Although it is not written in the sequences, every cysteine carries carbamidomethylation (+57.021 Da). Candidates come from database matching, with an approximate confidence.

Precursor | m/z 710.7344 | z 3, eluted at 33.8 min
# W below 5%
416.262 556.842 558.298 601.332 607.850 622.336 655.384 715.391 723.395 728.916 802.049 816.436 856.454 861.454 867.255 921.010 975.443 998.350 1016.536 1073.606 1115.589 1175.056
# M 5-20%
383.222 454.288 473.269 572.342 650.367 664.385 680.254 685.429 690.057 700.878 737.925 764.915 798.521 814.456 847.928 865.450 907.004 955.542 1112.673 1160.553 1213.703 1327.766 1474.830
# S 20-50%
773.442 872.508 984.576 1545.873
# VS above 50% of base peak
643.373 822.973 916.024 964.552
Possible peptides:
1. TTPSVVAFNTKGELLVGTPAK: 0.99
PTMs: none
Calculated mass: 2129.1732 Da
Precursor error: +3.8 ppm
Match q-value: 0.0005
Measured neutral mass: 2129.181 Da
Residues whose order the peaks leave open: N9-T10, G12-L14, G17-K21
Labelled peaks: 964.552 -> y19^2, 916.024 -> y18^2, 822.973 -> y16^2, 643.373 -> y19^3, 773.442 -> y15^2, 984.576 -> y10, 872.508 -> y17^2, 1545.873 -> y15, 1474.830 -> y14, 737.925 -> y14^2, 1327.766 -> y13, 473.269 -> y5, 572.342 -> y6, 1112.673 -> y11, 685.429 -> y7, 955.542 -> y19-H2O^2, 814.456 -> y16-NH3^2, 664.385 -> y13^2, 556.842 -> y11^2, 728.916 -> y14-H2O^2, 723.395 -> b14^2, 655.384 -> y13-H2O^2

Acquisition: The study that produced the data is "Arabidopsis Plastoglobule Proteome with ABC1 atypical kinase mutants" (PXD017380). The sample was sourced from Arabidopsis thaliana. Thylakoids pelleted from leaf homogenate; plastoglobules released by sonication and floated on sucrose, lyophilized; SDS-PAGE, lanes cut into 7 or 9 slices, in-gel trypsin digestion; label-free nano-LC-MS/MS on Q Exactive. Recorded for this sample: strain: Col-0; time: 2.5 weeks growth; medium: soil, 16 hour photoperiod. Protein digestion was performed with trypsin. Mass spectrometer used: Q Exactive.